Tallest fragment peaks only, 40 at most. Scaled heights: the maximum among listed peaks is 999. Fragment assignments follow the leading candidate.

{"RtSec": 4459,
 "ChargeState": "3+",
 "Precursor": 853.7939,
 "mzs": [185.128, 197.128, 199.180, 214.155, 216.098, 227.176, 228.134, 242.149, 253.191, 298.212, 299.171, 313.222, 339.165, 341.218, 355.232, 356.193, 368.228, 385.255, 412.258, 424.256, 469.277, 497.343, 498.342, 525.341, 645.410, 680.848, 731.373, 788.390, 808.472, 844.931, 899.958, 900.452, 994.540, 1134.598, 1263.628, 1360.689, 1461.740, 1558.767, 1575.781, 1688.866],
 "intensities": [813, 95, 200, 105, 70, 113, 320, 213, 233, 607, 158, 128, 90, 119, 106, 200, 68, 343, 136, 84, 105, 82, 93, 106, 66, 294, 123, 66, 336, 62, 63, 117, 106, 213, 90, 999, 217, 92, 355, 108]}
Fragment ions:
y3 385.255
y4 498.342
y5 645.410
y6 808.472
y8 994.540
b2 185.128
b3 298.212
b6 525.341
y3-NH3 368.228
a6 497.343
internal LGG 228.134
internal GIQ 299.171
internal LLGG 341.218
internal IQI 355.232
internal QIN 356.193
internal GIQI 412.258
internal IQIN 469.277
Sequence: IALLGGIQINTPEGM(+57.02)ADYFLPLR
Posterior probability: 15%
Could also be: IALLGGIQINTPE(+57.02)GMADYFLPLR (prob. 10%); (+57.02)-IALLGGIQINTPEGMADYFLPLR (prob. 5%); another sequence or form (prob. 70%)
Neutral mass: 2558.360 Da

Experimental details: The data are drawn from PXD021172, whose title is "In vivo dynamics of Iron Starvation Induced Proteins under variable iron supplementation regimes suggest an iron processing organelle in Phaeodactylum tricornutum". The sample material stems from Phaeodactylum tricornutum. The study follows the in vivo localisation of fluorescently tagged iron starvation induced proteins in the diatom Phaeodactylum tricornutum under different iron sources and iron status. A global proteomic analysis compared iron-deficient cells with iron-deficient cells exposed to the siderophore-analogue gallium-desferrichrome (Ga(III)-DFCH) to identify cellular responses to siderophores. Conditions of this sample: material: cells. Digestion: trypsin. Instrument = Q Exactive Plus.